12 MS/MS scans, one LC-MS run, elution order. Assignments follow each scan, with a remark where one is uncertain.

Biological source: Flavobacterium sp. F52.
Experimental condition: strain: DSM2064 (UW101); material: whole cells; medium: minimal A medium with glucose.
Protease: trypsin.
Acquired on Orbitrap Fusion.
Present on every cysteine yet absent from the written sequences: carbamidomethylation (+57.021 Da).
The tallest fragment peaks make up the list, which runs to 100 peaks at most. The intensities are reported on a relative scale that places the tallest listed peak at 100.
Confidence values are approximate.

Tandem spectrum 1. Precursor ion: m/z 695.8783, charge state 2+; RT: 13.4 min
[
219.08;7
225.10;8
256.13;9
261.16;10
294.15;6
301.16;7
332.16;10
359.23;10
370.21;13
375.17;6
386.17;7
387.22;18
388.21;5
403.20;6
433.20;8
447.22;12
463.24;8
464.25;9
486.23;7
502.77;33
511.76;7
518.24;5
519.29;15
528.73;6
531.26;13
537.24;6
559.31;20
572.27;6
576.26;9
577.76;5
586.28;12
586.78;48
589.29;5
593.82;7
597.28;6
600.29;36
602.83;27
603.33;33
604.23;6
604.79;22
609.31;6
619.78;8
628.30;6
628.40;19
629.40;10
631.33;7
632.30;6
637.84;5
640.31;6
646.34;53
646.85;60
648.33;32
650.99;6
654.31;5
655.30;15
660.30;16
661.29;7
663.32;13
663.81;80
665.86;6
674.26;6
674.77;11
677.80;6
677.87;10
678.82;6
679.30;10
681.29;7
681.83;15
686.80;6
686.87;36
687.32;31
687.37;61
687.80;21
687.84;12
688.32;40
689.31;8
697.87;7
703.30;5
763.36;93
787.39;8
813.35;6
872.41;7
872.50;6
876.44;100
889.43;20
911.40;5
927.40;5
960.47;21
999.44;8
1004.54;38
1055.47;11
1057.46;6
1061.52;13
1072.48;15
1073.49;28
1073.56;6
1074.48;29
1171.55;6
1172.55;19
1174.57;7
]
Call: VSSIKIDEESKR
Probability correct: 99%
Molecular formula: C58H103N17O22
Explained intensity: 37%
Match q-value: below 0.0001
Neutral mass: 1389.742 Da
Labelled peaks:
mz,ion
876.44,y7
763.36,y6
646.85,y11(2+) M+1
646.34,y11(2+)
1004.54,y8
686.87,p-H2O(2+)
603.33,y10(2+) M+1
502.77,y8(2+)
648.33,y5
602.83,y10(2+)
559.31,y9(2+)
628.40,b6
387.22,b4
519.29,y4
359.23,a4
256.13,b3-H2O
593.82,y10-H2O(2+)

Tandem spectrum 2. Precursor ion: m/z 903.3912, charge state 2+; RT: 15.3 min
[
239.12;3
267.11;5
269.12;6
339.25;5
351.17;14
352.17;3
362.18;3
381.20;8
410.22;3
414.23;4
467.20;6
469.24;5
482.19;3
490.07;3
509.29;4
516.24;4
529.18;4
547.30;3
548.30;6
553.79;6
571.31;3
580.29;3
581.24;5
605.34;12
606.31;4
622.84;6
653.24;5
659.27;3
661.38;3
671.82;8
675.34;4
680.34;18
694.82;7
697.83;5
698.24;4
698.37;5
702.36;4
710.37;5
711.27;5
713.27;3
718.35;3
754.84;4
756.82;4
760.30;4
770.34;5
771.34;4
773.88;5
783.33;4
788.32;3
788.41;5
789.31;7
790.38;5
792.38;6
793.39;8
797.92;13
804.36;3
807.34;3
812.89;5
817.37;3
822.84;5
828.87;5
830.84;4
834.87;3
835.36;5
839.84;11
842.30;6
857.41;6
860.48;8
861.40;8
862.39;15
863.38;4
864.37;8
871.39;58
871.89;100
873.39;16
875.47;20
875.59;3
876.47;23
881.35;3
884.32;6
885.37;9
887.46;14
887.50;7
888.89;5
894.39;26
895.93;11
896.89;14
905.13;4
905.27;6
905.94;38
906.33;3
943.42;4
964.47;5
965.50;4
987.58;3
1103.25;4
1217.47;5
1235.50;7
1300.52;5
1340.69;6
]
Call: HELKGDHFMMNDGM[Oxidation]K
Probability correct: 90%
Molecular formula: C75H116N22O24S3
Explained intensity: 32%
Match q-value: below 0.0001
Neutral mass: 1804.768 Da
Labelled peaks:
mz,ion
871.89,p-CH4SO(2+) M+1
871.39,p-CH4SO(2+)
894.39,p-H2O(2+)
680.34,b6
351.17,y3
842.30,y7
964.47,b8
770.34,y13(2+)
267.11,b2
711.27,y6
516.24,y5-CH4SO
756.82,b13(2+)
834.87,y14(2+)
362.18,b3-H2O
547.30,b5-H2O

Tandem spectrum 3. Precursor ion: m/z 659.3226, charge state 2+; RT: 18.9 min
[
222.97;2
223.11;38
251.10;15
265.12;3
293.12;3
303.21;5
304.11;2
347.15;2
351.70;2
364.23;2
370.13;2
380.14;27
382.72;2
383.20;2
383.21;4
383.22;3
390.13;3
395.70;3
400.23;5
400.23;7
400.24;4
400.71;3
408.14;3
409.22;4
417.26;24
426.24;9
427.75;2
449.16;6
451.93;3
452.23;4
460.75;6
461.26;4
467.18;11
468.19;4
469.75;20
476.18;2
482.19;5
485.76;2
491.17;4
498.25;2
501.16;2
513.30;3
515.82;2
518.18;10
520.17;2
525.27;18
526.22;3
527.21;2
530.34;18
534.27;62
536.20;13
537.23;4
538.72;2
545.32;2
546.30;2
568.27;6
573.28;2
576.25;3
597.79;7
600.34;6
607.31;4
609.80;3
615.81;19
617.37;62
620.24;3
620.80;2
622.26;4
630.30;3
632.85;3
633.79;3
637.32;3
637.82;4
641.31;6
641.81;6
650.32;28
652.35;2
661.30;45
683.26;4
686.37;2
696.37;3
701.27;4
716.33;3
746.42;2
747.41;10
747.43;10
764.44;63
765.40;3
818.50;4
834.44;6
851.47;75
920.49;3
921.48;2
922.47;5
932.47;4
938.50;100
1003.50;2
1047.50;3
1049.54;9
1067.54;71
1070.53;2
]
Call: SYESSFSINKR
Probability correct: 99%
Molecular formula: C57H88N16O20
Explained intensity: 74%
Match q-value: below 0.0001
Neutral mass: 1316.631 Da
Labelled peaks:
mz,ion
938.50,y8
851.47,y7
1067.54,y9
764.44,y6
617.37,y5
534.27,y9(2+)
223.11,a2
650.32,p-H2O(2+)
380.14,b3
417.26,y3
469.75,y8(2+)
615.81,y10(2+)
530.34,y4
525.27,y9-H2O(2+)
251.10,b2
536.20,b5-H2O
467.18,b4
747.41,y6-NH3
426.24,y7(2+)
1049.54,y9-H2O
400.23,y3-NH3
449.16,b4-H2O
460.75,y8-H2O(2+)
600.34,y5-NH3
834.44,y7-NH3
303.21,y2
701.27,b6
683.26,b6-H2O
920.49,y8-H2O
921.48,y8-NH3
746.42,y6-H2O
304.11,ESS internal
382.72,y6(2+)

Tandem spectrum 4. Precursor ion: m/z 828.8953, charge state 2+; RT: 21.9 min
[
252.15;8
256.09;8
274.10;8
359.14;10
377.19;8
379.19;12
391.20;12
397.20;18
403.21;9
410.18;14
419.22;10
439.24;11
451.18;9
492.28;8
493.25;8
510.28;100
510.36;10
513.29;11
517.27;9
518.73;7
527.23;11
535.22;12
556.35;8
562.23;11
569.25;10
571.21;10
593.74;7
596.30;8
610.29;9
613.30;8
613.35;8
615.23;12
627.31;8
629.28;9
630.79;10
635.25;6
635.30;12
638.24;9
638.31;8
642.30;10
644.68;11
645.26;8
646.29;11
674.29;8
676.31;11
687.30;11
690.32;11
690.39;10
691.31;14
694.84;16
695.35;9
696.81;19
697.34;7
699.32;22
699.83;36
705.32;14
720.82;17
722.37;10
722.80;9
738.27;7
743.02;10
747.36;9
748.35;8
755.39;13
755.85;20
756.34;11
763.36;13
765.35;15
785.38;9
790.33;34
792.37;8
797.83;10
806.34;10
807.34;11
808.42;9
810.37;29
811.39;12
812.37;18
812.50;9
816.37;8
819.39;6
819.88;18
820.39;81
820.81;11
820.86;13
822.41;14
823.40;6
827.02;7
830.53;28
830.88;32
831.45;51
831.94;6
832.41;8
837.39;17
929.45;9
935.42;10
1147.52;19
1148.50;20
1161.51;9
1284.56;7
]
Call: KMHIPDDPHFYEK
Probability correct: 99%
Molecular formula: C76H109N19O21S
Explained intensity: 29%
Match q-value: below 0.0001
Neutral mass: 1655.776 Da
Labelled peaks:
mz,ion
510.28,b4
820.39,y6
699.83,y11(2+) M+1
699.32,y11(2+)
397.20,b3
819.88,p-H2O(2+)
837.39,b7
691.31,b11(2+)
379.19,b3-H2O
690.32,y11-H2O(2+)
722.37,b6
935.42,y7
569.25,y4-NH3
630.79,y10(2+)
674.29,PHFYE internal
492.28,b4-H2O
493.25,b4-NH3

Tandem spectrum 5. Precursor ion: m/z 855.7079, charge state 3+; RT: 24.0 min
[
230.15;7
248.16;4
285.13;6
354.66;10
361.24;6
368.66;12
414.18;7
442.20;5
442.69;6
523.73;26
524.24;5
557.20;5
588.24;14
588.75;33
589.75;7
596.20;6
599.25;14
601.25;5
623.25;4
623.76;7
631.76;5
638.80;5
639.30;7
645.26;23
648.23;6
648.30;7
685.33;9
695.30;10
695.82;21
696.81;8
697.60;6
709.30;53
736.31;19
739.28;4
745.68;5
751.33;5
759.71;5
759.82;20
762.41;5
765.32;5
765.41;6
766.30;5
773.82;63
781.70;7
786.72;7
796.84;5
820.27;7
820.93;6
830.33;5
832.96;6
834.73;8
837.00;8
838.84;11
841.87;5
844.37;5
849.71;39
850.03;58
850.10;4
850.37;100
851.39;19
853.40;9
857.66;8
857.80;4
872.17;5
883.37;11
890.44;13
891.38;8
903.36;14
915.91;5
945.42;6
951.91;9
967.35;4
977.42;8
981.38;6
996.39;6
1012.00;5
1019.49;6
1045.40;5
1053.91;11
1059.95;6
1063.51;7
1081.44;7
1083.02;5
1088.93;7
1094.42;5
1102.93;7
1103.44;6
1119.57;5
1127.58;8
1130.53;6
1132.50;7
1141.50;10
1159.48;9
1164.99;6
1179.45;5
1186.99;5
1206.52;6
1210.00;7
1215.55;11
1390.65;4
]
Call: HFEGQHFYENQEEEGEDVITK
Probability correct: 99%
Molecular formula: C112H157N29O41
Explained intensity: 54%
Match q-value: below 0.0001
Neutral mass: 2564.102 Da
Labelled peaks:
mz,ion
850.37,p-NH3(3+) M+1
773.82,b12(2+)
850.03,p-NH3(3+)
709.30,b11(2+)
849.71,p-H2O(3+)
523.73,b8(2+)
645.26,b10(2+)
695.82,y12(2+)
736.31,b6
588.24,b9(2+)
599.25,b5
890.44,y8
368.66,b6(2+)
883.37,b7
1159.48,b19(2+)
230.15,y2-H2O
1210.00,b20(2+)
1132.50,y19-NH3(2+)
414.18,b3
1102.93,b18(2+)
639.30,y11(2+) M+1
1019.49,y9
1130.53,y10-H2O
285.13,b2
361.24,y3
841.87,y14(2+)
765.32,b12-NH3(2+)
1094.42,b18-NH3(2+)
442.20,b7(2+)
751.33,y13-H2O(2+)
638.80,y11(2+)
248.16,y2
1390.65,y12

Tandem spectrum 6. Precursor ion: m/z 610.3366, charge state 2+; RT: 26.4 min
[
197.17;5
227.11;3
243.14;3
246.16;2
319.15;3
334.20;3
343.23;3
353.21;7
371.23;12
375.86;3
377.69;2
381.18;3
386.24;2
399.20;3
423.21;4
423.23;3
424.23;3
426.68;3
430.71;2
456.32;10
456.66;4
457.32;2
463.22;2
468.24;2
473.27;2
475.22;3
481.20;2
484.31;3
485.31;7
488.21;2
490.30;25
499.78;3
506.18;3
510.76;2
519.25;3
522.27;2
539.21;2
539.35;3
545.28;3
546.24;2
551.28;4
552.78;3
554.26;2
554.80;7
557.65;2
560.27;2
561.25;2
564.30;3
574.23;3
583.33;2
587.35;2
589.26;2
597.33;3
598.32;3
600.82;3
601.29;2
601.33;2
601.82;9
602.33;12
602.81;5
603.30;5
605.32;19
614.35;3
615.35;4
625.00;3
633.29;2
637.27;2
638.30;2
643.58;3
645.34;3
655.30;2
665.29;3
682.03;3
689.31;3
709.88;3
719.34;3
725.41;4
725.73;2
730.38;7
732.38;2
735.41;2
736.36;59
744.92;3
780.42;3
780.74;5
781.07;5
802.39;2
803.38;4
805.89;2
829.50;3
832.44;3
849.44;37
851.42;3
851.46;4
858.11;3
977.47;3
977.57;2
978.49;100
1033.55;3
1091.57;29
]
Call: KIEIMDTTLR
Probability correct: 99%
Molecular formula: C52H94N14O17S
Explained intensity: 59%
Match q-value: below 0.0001
Neutral mass: 1218.659 Da
Labelled peaks:
mz,ion
978.49,y8
736.36,y6
849.44,y7
1091.57,y9
490.30,y4
605.32,y5
371.23,b3
602.33,p-NH3(2+) M+1
456.32,a4
601.82,p-NH3(2+)
353.21,b3-H2O
730.38,b6
615.35,b5
484.31,b4
598.32,b5-NH3
719.34,y6-NH3
343.23,a3
597.33,b5-H2O
473.27,y4-NH3
601.33,p-H2O(2+)

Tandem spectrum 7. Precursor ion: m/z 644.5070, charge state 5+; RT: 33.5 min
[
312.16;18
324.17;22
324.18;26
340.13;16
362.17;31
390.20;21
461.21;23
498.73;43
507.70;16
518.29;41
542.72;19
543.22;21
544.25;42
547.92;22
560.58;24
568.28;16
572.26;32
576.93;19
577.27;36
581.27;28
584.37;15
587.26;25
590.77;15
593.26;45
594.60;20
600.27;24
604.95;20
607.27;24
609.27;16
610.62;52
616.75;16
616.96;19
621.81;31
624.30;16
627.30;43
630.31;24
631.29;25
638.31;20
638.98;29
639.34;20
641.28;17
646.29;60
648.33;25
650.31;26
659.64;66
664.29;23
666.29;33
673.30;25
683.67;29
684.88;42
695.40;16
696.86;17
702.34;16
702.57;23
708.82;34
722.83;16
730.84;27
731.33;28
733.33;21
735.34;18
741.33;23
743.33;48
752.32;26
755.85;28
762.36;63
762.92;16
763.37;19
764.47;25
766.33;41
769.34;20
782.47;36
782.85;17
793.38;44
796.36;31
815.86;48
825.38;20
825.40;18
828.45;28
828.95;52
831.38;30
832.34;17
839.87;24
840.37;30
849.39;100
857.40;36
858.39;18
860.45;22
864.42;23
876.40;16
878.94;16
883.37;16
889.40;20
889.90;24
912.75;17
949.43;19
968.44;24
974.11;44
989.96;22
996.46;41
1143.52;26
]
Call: AKVDAFIDHHLQDSHDFVFFSDEKENK
Probability correct: 99%
Molecular formula: C145H208N38O46
Explained intensity: 29%
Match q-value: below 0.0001
Neutral mass: 3217.499 Da
Labelled peaks:
mz,ion
849.39,y7
659.64,b17(3+)
762.36,y6
610.62,b16(3+)
974.11,y24(3+)
498.73,y8(2+)
996.46,y8
518.29,y4
577.27,y14(3+) M+1
572.26,y9(2+)
362.17,DFV internal
621.81,y10(2+)
831.38,y7-H2O
1143.52,y9
630.31,y5-NH3
741.33,y18(3+)
547.92,y13(3+)
324.17,y5(2+)
860.45,b8
825.38,y20(3+)
576.93,y14(3+)

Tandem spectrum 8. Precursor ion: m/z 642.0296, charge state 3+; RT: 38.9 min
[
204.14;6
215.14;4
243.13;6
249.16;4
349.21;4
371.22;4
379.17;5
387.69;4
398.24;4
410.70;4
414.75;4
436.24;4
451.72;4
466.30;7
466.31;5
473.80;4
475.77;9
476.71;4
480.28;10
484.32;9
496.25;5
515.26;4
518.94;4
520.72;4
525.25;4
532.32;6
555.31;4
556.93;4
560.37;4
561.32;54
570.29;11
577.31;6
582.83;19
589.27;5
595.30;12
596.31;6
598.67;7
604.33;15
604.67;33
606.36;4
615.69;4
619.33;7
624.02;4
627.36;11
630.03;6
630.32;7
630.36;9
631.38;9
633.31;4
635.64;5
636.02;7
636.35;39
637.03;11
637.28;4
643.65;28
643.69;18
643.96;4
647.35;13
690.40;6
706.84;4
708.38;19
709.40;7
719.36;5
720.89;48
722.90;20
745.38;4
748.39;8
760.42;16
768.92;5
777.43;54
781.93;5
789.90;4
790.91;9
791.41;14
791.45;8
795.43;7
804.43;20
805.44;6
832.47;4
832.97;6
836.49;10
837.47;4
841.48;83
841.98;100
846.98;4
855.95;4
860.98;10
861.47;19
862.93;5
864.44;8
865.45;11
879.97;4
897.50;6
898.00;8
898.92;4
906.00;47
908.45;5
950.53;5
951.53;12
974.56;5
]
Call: IEKLFETLNKLDYIGK
Probability correct: 99%
Molecular formula: C90H146N20O26
Explained intensity: 62%
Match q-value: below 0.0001
Neutral mass: 1923.067 Da
Labelled peaks:
mz,ion
841.98,y14(2+) M+1
841.48,y14(2+)
777.43,y13(2+)
561.32,y14(3+)
720.89,y12(2+)
906.00,y15(2+)
636.35,p-NH3(3+)
804.43,b13(2+)
722.90,b12(2+)
708.38,y6
861.47,b7
582.83,y10(2+)
760.42,b6
604.33,y15(3+)
647.35,y11(2+)
595.30,y5
836.49,y7
480.28,y4
860.98,b14(2+)
484.32,b4
475.77,y8(2+)
631.38,b5
795.43,b13-H2O(2+)
636.02,p-H2O(3+)
466.30,b4-H2O
243.13,b2
832.97,y14-NH3(2+)
532.32,y9(2+)
897.50,y15-NH3(2+)
768.92,y13-NH3(2+)
950.53,y8
974.56,b8
371.22,b3
832.47,y14-H2O(2+)

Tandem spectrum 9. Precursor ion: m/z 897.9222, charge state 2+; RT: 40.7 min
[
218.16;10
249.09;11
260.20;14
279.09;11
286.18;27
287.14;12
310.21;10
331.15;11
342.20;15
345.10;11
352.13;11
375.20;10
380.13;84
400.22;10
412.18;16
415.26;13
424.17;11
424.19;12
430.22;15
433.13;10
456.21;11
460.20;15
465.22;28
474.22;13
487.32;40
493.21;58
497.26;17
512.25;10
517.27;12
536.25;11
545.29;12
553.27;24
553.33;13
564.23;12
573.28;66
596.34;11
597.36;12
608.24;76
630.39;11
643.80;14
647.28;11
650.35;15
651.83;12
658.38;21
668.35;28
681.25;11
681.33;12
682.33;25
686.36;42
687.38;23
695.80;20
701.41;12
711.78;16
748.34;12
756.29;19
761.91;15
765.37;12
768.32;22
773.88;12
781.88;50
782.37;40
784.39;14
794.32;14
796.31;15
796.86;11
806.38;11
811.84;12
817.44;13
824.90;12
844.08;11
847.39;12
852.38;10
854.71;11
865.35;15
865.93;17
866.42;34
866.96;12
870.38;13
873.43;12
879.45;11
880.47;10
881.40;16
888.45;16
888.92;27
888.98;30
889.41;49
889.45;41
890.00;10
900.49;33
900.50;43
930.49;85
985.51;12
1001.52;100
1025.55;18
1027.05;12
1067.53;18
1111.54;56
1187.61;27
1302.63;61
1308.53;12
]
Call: TM[Oxidation]MIDWANDDVNLLK
Probability correct: 50%
Other contenders: TMM[Oxidation]IDWANDDVNLLK, probability 50%
Neutral mass: 1793.830 Da
Labelled peaks, taking the likeliest candidate:
mz,ion
1001.52,y9
930.49,y8
380.13,b3
608.24,b5
1302.63,y11
493.21,b4
889.41,p-NH3(2+)
487.32,y4
465.22,a4
888.92,p-H2O(2+)
1187.61,y10
865.35,b7
260.20,y2
794.32,b6
765.37,y13-NH3(2+)
1308.53,b11
773.88,y13(2+)
651.83,y11(2+)
701.41,y6
847.39,y14(2+)
352.13,a3
249.09,b2
400.22,y7-NH3(2+)

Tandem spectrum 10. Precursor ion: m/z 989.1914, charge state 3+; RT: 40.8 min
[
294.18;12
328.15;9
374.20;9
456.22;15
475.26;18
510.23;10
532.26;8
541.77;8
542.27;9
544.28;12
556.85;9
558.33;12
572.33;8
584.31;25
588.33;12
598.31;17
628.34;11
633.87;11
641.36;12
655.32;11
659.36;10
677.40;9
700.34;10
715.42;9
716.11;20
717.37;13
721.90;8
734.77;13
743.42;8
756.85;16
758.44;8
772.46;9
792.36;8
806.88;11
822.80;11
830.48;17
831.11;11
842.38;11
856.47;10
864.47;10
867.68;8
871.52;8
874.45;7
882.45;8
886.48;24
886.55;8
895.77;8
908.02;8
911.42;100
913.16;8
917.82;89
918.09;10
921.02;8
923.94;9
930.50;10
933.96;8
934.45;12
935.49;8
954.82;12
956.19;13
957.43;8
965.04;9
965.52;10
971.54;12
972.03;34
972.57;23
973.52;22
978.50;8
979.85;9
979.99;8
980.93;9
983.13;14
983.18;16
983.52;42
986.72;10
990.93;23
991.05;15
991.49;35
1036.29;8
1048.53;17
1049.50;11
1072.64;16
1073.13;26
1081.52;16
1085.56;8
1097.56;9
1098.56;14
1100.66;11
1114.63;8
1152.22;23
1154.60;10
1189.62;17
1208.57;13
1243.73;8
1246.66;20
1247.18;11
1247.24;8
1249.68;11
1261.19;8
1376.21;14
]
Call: TLPYIALVTKPGVTMADLGIPDDGDHKK
Probability correct: 99%
Molecular formula: C133H217N33O41S
Explained intensity: 38%
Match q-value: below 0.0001
Neutral mass: 2964.552 Da
Labelled peaks:
mz,ion
911.42,y8
917.82,y26(3+)
983.52,p-NH3(3+)
584.31,y5
886.48,b17(2+)
972.57,b9
475.26,b4
1189.62,y23(2+)
983.18,p-H2O(3+)
1081.52,y10
456.22,y8(2+)
1376.21,y26(2+)
971.54,b19(2+)
588.33,b5
641.36,b6-H2O
294.18,b3-H2O
558.33,PYIAL internal
806.88,y15(2+)
1100.66,b10
655.32,y12(2+)
772.46,b7
677.40,b13(2+)
1097.56,y21(2+)
871.52,b8
532.26,y10-H2O(2+)

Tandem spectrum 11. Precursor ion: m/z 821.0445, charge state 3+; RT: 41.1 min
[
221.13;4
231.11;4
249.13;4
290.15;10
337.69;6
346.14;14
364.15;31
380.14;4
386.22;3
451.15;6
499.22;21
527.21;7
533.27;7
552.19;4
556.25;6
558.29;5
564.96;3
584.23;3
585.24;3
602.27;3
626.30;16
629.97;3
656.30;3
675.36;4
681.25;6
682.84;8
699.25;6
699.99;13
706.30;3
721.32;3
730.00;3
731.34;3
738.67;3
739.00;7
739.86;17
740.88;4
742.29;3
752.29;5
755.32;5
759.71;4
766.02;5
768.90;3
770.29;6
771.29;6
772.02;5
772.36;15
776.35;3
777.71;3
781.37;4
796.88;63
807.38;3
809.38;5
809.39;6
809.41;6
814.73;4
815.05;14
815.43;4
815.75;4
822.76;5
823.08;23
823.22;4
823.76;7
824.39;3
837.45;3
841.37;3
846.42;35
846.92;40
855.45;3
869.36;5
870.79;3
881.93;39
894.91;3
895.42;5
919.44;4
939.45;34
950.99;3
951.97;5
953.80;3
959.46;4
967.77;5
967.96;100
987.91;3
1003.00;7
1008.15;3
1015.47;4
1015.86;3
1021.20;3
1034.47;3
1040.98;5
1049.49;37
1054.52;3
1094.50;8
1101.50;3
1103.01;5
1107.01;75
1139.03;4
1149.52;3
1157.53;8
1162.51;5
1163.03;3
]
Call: FTDYGDAVNNIADYIDIRDDR
Probability correct: 99%
Molecular formula: C106H157N29O39
Explained intensity: 70%
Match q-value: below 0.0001
Neutral mass: 2460.112 Da
Labelled peaks:
mz,ion
967.96,y17(2+)
1107.01,y19(2+)
796.88,y13(2+)
846.92,y14(2+) M+1
881.93,y15(2+)
1049.49,y18(2+)
846.42,y14(2+)
939.45,y16(2+)
364.15,b3
499.22,a4
739.86,y12(2+)
626.30,y10(2+)
772.36,y6-NH3
815.05,p-H2O(3+)
346.14,b3-H2O
290.15,y2
1157.53,y20(2+)
682.84,y11(2+)
533.27,y8(2+)
527.21,b4
699.25,b6
451.15,DYGD internal
337.69,y5(2+)
681.25,b6-H2O
770.29,b7
771.29,b7 M+1
1040.98,y18-NH3(2+)
869.36,b8
752.29,b7-H2O
231.11,b2-H2O
380.14,TDY internal
959.46,y17-NH3(2+)
841.37,a8
584.23,b5
731.34,y12-NH3(2+)

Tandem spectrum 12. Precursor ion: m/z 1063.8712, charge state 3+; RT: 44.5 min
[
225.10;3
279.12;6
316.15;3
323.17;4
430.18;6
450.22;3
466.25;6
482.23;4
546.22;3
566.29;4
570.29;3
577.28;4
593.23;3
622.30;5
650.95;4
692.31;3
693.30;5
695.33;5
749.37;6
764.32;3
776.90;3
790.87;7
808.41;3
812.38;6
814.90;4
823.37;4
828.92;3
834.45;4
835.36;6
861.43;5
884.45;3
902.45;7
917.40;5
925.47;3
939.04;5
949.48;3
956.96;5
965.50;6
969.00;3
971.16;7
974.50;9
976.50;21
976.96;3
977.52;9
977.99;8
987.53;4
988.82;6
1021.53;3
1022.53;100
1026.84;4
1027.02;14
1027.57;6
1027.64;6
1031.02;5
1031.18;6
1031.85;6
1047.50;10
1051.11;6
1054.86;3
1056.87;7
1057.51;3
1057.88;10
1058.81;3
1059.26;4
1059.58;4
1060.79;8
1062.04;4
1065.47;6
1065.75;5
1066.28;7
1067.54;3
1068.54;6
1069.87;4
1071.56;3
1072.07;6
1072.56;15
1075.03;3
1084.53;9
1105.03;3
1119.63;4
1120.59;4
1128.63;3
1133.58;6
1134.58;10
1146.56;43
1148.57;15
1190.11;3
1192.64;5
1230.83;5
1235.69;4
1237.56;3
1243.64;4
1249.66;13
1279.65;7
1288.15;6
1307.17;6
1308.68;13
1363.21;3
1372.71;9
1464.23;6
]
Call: VYWQDGGQIVPPQDKEIVNVIESLGYDK
Probability correct: 90%
Molecular formula: C145H221N35O46
Explained intensity: 41%
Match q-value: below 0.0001
Neutral mass: 3188.592 Da
Labelled peaks:
mz,ion
1022.53,y18(2+)
1146.56,b10
976.50,y26(3+)
1027.02,b18(2+)
1249.66,y23(2+)
1047.50,b9
1057.88,p-H2O(3+)
1133.58,b20(2+)
1464.23,y26(2+)
1072.07,y19(2+)
1307.17,y24(2+)
965.50,y17-NH3(2+)
695.33,PPQDKE internal
1192.64,y21(2+)
566.29,PPQDK internal
482.23,y4
577.28,b4
692.31,b5
1128.63,y20(2+)
593.23,YWQD internal
925.47,y16(2+)
1190.11,b21(2+)
1075.03,b19-H2O(2+)